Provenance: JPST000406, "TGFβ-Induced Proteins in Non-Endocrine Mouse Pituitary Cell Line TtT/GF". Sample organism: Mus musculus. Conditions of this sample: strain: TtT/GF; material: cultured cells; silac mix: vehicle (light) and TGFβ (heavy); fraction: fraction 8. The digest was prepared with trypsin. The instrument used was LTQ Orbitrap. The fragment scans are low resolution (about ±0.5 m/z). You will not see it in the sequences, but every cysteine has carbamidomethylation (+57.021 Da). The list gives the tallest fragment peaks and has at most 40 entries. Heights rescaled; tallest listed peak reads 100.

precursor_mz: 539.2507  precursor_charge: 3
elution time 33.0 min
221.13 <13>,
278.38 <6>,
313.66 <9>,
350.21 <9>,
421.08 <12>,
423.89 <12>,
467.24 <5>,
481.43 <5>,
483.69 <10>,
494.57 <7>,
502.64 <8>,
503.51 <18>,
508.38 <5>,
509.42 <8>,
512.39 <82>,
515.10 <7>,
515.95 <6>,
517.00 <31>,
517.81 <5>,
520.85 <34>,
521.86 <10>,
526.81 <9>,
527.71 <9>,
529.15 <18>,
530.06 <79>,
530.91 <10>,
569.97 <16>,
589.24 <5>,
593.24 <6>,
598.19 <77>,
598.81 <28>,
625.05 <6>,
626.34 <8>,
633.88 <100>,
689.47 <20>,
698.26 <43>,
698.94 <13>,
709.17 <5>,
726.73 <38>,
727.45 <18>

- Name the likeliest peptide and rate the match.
  YGEAGDGPGWGGPHPR[+6.0201]
Confidence in the match: high

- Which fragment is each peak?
  221.13 → b2+
278.38 → y2+
313.66 → y6++
350.21 → b3+
421.08 → b4+
483.69 → y9++
512.39 → y4+
569.97 → y11++
593.24 → b6+
598.19 → y12++
625.05 → y13-H2O++
626.34 → y6+
633.88 → y13++
689.47 → y14-H2O++
698.26 → y14++
726.73 → y15++

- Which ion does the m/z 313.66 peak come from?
  m/z 313.66 is assigned as y6++, that is, the last 6 residues (GGPHPR), charge 2+.

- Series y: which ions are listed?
  y2, y4, y6, y9, y11, y12, y13, y14 and y15.